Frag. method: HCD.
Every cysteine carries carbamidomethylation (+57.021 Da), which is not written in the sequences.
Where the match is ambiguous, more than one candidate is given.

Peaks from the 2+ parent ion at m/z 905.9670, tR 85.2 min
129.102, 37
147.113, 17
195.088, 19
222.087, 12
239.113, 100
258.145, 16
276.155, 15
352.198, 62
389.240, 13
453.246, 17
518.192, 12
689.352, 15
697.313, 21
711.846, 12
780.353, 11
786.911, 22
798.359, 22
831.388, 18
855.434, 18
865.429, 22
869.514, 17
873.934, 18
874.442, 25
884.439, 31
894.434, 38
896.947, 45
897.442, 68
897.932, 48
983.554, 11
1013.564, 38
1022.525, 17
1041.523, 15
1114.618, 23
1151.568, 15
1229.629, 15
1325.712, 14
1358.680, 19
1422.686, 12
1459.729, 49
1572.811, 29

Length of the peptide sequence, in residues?
Residues: 16.

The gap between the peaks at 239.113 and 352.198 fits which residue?
The peaks are 113.085 apart, matching leucine or isoleucine (L/I) with residue mass 113.084.

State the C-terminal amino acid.
Lysine [K].

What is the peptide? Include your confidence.
1. THLTEDTPKVNADIEK - 0.99

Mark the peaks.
{"b2": 239.113, "precursor-NH3++": 897.442, "b3": 352.198, "y13": 1459.729, "y9": 1013.564, "y1-H2O": 129.102, "y14": 1572.811, "y10": 1114.618, "y14++": 786.911, "b7": 798.359, "b6": 697.313, "y12": 1358.680, "y15++": 855.434, "b4": 453.246, "y1": 147.113, "y2-H2O": 258.145, "y11": 1229.629, "y6": 689.352, "y2": 276.155, "y3": 389.240, "b13++": 711.846, "b13": 1422.686, "b7-H2O": 780.353}